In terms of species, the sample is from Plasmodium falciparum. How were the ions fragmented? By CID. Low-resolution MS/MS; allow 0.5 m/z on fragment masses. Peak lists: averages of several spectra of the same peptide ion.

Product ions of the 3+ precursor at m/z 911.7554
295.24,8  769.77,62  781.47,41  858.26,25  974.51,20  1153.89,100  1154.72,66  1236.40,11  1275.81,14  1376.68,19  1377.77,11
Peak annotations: 781.47 -> y21-H3PO4^3+ or b20-H2O^3+, 974.51 -> y8, 1376.68 -> y12, 1275.81 -> y11, 1377.77 -> y12 M+1, 295.24 -> b2
Interpretation: FFS(ph)SKNDNSHITSTLNENDKNLK
Reliability: 20%
Alternative assignments: FFSS(ph)KNDNSHITSTLNENDKNLK, 20%; FFSSKNDNS(ph)HITSTLNENDKNLK, 15%; other, 45%
The fragments leave the site open.